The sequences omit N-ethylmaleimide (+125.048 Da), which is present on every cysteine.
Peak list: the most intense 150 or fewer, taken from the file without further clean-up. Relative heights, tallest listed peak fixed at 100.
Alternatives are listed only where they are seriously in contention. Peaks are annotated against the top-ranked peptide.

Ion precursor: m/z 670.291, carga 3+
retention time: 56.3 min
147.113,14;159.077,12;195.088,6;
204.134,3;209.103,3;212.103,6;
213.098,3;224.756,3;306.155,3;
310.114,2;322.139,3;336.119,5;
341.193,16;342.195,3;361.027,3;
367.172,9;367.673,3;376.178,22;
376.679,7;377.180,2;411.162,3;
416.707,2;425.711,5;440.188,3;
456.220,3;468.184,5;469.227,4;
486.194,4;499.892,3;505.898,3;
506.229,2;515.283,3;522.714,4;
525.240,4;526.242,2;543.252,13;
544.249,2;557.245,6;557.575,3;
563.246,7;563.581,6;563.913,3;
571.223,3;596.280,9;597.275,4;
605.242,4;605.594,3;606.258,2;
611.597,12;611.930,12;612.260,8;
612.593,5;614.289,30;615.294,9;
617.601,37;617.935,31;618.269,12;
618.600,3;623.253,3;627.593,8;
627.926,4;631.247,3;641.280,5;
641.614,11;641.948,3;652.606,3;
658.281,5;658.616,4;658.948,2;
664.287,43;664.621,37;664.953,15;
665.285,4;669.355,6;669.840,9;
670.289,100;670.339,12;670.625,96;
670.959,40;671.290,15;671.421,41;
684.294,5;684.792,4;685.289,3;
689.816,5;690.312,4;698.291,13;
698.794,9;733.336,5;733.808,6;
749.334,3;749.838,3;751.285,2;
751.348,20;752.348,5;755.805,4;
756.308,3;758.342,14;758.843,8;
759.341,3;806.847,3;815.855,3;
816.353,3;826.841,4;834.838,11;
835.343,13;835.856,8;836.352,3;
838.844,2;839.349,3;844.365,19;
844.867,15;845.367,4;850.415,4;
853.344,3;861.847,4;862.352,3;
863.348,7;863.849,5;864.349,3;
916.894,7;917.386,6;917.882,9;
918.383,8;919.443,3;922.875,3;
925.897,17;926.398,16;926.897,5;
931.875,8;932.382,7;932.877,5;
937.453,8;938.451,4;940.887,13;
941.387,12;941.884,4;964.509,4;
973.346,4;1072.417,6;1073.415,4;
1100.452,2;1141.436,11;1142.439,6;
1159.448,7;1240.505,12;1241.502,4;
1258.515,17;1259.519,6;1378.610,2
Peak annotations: 147.113 (y1) | 341.193 (y3) | 456.220 (y4) | 543.252 (y5) | 614.289 (y6) | 751.348 (y7) | 376.178 (y7^2+) | 850.415 (y8) | 425.711 (y8^2+) | 937.453 (y9) | 469.227 (y9^2+) | 1378.610 (y12) | 689.816 (y12^2+) | 758.342 (y13^2+) | 815.855 (y14^2+) | 844.365 (y15^2+) | 563.246 (y15^3+) | 925.897 (y16^2+) | 617.601 (y16^3+) | 641.280 (y17^3+) | 159.077 (b2) | 322.139 (b3) | 631.247 (b6) | 973.346 (b8) | 1072.417 (b9) | 1159.448 (b10) | 1258.515 (b11) | 698.291 (b12^2+) | 733.808 (b13^2+) | 834.838 (b15^2+) | 863.348 (b16^2+) | 931.875 (b17^2+) | 525.240 (y5-18) | 596.280 (y6-18) | 733.336 (y7-18) | 367.172 (y7-18^2+) | 416.707 (y8-18^2+) | 919.443 (y9-18) | 749.334 (y13-18^2+) | 806.847 (y14-18^2+) | 835.856 (y15-17^2+) | 916.894 (y16-18^2+) | 1141.436 (b10-18) | 571.223 (b10-18^2+) | 1240.505 (b11-18) | 922.875 (b17-18^2+) | 664.287 (prec-18^3+) | 670.289 (prec^3+) | 195.088 (int GH) | 209.103 (int HA) | 310.114 (int GDH) | 336.119 (int YGD) | 411.162 (int HASD) | 342.195 (y3 13C) | 367.673 (y7-18^2+ 13C) | 376.679 (y7^2+ 13C) | 377.180 (y7^2+ 13C2) | 526.242 (y5-18 13C) | 563.581 (y15^3+ 13C) | 563.913 (y15^3+ 13C2) | 615.294 (y6 13C) | 617.935 (y16^3+ 13C) | 618.269 (y16^3+ 13C2) | 618.600 (y16^3+ 13C3) | 664.621 (prec-18^3+ 13C) | 664.953 (prec-18^3+ 13C2) | 665.285 (prec-18^3+ 13C3) | 670.625 (prec^3+ 13C) | 670.959 (prec^3+ 13C2) | 671.290 (prec^3+ 13C3) | 690.312 (y12^2+ 13C) | 698.794 (b12^2+ 13C) | 749.838 (y13-18^2+ 13C) | 752.348 (y7 13C) | 758.843 (y13^2+ 13C) | 759.341 (y13^2+ 13C2) | 816.353 (y14^2+ 13C) | 835.343 (b15^2+ 13C) | 836.352 (y15-17^2+ 13C) | 844.867 (y15^2+ 13C) | 845.367 (y15^2+ 13C2) | 863.849 (b16^2+ 13C) | 864.349 (b16^2+ 13C2) | 926.398 (y16^2+ 13C) | 926.897 (y16^2+ 13C2) | 932.382 (b17^2+ 13C) | 932.877 (b17^2+ 13C2) | 938.451 (y9 13C) | 1073.415 (b9 13C) | 1142.439 (b10-18 13C) | 1241.502 (b11-18 13C) | 1259.519 (b11 13C)
Proposed sequence: SAYGDHNCVSVHASDGHK
Estimated probability: 0.99
Alternatives: none
Share of listed intensity explained: 76%; Bond coverage: 16 of 17; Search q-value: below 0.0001; Protein match: Lethal(2) giant larvae protein (l(2)gl, P08111); Position in protein: 302-319; Protein's organism: Drosophila melanogaster; Neutral mass: 2007.851 Da

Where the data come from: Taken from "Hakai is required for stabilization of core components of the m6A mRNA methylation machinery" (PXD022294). Sample: Drosophila melanogaster. The sample: strain: S2R+; material: cells; genotype: control knockdown (lacZ dsRNA). The protease here was trypsin. Acquisition: HCD on Q Exactive Plus.